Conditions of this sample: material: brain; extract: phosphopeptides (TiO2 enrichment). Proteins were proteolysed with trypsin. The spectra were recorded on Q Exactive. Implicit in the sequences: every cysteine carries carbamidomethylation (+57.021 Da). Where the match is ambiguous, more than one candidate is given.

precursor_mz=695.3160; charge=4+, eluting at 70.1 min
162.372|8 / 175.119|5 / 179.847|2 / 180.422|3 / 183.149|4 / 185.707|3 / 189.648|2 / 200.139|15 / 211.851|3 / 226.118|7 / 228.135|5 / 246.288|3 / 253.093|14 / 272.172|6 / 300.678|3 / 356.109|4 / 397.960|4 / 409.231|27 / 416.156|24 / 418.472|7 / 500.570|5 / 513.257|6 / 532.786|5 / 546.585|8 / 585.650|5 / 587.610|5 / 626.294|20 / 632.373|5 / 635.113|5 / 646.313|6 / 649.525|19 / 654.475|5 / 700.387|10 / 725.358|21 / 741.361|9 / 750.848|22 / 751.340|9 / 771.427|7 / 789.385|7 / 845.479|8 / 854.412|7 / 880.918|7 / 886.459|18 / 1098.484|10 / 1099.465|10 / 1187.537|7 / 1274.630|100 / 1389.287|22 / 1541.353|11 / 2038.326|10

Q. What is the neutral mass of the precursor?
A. 2777.235 Da, i.e. (m/z − 1.00728) × 4.

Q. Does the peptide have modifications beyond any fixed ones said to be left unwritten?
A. No, nothing to report.

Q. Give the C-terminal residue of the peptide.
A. Arginine, written R.

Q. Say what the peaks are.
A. 175.119 y(1)+ +R, 409.231 y(3)+ +PH, 700.387 y(5)+ +YK, 771.427 y(6)+ +A, 886.459 y(7)+ +D, 1274.630 y(10)+ +PYQ, 253.093 b(2)+ +DH, 416.156 b(3)+ +Y, 626.294 b(5)+ +PL, 725.358 b(6)+ +V, 854.412 b(7)+ +E, 1098.484 b(9)+ +ED, 750.848 y(12)-NH3++

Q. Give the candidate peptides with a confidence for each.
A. DHYPLVEEDYQDPYQDAYKPHR
Estimated confidence: 99%

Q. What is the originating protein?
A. Voltage-dependent L-type calcium channel subunit beta-2 (LOC113053056, A0A6P6KMH2, Carassius auratus), residues 482 to 503.

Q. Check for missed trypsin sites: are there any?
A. There are none.

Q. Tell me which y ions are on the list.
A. y1, y3, y5, y6, y7 and y10.